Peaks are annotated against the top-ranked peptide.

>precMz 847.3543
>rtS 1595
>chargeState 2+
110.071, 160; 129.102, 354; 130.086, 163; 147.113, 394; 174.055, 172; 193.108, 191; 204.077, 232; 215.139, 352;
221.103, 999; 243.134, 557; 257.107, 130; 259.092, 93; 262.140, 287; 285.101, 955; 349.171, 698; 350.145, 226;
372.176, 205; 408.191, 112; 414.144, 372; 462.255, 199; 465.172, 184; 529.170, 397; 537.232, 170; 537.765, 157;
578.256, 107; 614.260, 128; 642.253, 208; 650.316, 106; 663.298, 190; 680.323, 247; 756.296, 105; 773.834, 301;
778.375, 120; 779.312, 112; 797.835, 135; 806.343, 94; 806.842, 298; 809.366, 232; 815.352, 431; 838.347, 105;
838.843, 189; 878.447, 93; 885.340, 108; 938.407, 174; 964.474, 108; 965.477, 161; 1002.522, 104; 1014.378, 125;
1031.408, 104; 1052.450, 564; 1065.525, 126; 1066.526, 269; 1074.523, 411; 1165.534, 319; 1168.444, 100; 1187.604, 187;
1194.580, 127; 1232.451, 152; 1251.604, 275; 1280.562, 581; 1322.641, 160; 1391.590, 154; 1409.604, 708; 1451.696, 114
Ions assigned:
mz,ion
110.071,imm H
129.102,y1-H2O
130.086,y1-NH3
147.113,y1
221.103,b2-CH4SO
257.107,a2
259.092,int EE
262.140,y2
285.101,b2
349.171,y3
350.145,b3-CH4SO
414.144,b3
462.255,y4
465.172,b4-CH4SO
529.170,b4
578.256,b5-CH4SO
614.260,a5
642.253,b5
663.298,y5-NH3
680.323,y5
756.296,b6
773.834,y12++
809.366,y6
815.352,prec-CH4SO++
838.347,prec-H2O++
838.843,prec-NH3++
885.340,b7
938.407,y7
1014.378,b8
1052.450,y8
1165.534,y9
1168.444,b9-CH4SO
1232.451,b9
1280.562,y10
1391.590,y11-H2O
1409.604,y11
Candidates:
1) M[Oxidation]HEDINEEW[Dioxidation]ISDK | fairly high
Mods: oxidation on M1 and dioxidation on W9 | Formula: C70H104N18O29S | Precursor mass error: +0.2 ppm | Cleavages seen: 12 of 12 | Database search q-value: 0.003 | Protein match: NADH-ubiquinone oxidoreductase 75 kDa subunit, mitochondrial (NDUFS1, P28331) | Protein's organism: Homo sapiens | Precursor neutral mass: 1692.694 Da | Order taken from the database: none

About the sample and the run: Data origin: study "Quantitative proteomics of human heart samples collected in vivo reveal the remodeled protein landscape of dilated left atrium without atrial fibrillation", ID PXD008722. Taxon: Homo sapiens. Sample conditions: material: right atrium biopsy; clinical group: mitral valve regurgitation; fraction: 12. The digestion used trypsin. Instrument: Q Exactive; fragmentation: HCD.